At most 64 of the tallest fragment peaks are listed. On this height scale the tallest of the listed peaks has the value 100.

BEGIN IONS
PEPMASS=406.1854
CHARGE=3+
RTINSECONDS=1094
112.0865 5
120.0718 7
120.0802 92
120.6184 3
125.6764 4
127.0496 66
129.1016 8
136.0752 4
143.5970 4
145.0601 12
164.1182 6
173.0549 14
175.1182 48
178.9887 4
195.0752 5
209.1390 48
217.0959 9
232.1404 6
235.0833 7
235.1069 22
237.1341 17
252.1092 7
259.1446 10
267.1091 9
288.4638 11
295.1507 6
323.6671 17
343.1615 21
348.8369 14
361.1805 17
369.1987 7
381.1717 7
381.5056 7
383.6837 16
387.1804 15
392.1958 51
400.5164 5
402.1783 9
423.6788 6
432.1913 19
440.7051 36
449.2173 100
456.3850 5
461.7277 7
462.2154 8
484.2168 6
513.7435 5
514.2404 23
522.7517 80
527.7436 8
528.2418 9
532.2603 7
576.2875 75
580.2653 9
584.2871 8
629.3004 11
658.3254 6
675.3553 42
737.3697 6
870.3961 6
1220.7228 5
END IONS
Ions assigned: imm R-NH3 (112.0865); imm F (120.0802); a2 (145.0601); b2 (173.0549); y1 (175.1182); NH internal (252.1092); y4++ (259.1446); HE internal (267.1091); y5++ (323.6671); y8+++ (348.8369); y3 (361.1805); y6-NH3++ (383.6837); y9+++ (387.1804); y6++ (392.1958); precursor-NH3+++ (400.5164); y7-NH3++ (440.7051); y7++ (449.2173); y8-H2O++ (513.7435); y8-NH3++ (514.2404); y8++ (522.7517); y9++ (580.2653); y5-NH3 (629.3004)
Putative peptide: GDFNHERGER
Confidence: 99%
Mods: none
Monoisotopic mass: 1215.5381 Da
Precursor error: -3.1 ppm
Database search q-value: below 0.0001
Protein: Sodium/potassium-transporting ATPase subunit beta-1 (ATP1B1, P05026)
Residues: 137-146
Precursor neutral mass: 1215.534 Da

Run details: The sample under study is from Homo sapiens. Recorded for this sample: material: retinal pigment epithelium, organelle-enriched fraction; clinical group: early AMD (Minnesota Grading System stage 2). The enzyme used for digestion was trypsin. What were the spectra measured on? Orbitrap Fusion Lumos.